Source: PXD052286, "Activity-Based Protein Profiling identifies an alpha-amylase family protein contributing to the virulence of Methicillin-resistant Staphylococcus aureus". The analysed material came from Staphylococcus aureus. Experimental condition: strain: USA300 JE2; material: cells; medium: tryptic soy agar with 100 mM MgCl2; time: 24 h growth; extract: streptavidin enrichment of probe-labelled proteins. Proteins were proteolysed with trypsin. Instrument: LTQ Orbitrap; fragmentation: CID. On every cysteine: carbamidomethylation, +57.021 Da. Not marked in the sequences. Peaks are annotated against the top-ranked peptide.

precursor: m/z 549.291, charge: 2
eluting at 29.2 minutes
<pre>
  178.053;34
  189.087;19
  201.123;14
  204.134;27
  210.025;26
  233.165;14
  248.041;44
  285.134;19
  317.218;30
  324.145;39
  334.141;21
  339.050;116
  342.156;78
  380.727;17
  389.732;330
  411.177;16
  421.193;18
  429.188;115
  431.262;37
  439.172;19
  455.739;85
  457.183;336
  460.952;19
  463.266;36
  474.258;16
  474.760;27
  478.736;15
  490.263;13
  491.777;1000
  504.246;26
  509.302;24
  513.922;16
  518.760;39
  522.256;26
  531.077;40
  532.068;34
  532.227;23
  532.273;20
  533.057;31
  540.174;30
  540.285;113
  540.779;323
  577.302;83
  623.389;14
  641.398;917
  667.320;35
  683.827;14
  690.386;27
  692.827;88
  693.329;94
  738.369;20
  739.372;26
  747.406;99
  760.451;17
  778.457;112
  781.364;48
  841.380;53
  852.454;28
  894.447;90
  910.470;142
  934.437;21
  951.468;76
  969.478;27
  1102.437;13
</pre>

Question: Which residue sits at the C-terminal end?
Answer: The residue is lysine (K).

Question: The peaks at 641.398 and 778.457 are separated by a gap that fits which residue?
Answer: For a gap of 137.059, the match is histidine (H), with residue mass 137.059.

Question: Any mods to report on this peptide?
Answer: No, none to report.

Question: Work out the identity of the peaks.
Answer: {"y2+ +GK": 204.134, "y3+ +I": 317.218, "y4+ +N": 431.262, "y6+ +PI": 641.398, "y7+ +H": 778.457, "y7++": 389.732, "y8++ +F": 463.266, "y9++ +G": 491.777, "b4+": 457.183, "b6+ +PI": 667.320, "b7+ +N": 781.364, "b8+ +I": 894.447, "b9+ +G": 951.468, "b4-H2O+": 439.172, "b9-NH3+": 934.437, "a4+": 429.188, "precursor-H2O++": 540.285, "precursor-NH3++": 540.779, "internal FH": 285.134, "internal GFH": 342.156}

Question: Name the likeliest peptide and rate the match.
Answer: DGFHPINIGK
Probability: 99%

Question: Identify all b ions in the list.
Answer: b4, b6, b7, b8 and b9.